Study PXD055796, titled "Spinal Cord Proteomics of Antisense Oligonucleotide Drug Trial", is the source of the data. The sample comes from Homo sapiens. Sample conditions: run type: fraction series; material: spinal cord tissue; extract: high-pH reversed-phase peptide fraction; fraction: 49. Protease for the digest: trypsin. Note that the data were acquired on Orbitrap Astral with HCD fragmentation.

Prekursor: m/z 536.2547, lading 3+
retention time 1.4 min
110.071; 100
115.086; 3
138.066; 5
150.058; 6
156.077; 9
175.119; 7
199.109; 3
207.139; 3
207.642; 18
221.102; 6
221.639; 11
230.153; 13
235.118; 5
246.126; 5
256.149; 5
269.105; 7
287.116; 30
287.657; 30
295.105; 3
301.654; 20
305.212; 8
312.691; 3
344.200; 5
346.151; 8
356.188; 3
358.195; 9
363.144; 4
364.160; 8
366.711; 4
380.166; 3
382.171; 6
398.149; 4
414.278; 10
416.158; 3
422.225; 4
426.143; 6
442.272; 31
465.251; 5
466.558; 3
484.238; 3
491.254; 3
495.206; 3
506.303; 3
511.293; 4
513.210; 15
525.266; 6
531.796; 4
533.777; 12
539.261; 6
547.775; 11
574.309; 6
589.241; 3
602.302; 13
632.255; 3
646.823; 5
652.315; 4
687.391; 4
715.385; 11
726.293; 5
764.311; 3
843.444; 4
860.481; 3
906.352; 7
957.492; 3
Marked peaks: 150.06 y1 +M | 287.12 y2 +H | 416.16 y3 +E | 513.21 y4 +P | 764.31 y6 +NH | 442.27 b1 +(+304.21)-H | 221.64 b1++ | 602.30 b2 +C(+57.02) | 301.65 b2++ | 715.39 b3 +L | 358.20 b3++ | 843.44 b4 +Q | 422.23 b4++ | 957.49 b5 +N | 547.78 b6++ +H | 269.11 y2-H2O | 398.15 y3-H2O | 632.26 y5-H2O | 539.26 b6-NH3++ | 652.32 b8-NH3++ | 414.28 a1 | 574.31 a2 | 687.39 a3 | 235.12 internal HP | 346.15 internal HPE-H2O | 356.19 internal LQN | 364.16 internal HPE | 380.17 internal QNH | 110.07 imm. H | 305.21 whole tag
Sequence: (+304.21)-HC(+57.02)LQNHPEHM, confident, 99%
Mods: a TMTpro tag on the N-terminus and carbamidomethylation on C2 | Error: -2.6 ppm | Explained intensity: 63% | Organism: Homo sapiens | Observed mass: 1605.742 Da | Specificity: one end was not made by the enzyme | Residues the ladder does not order: none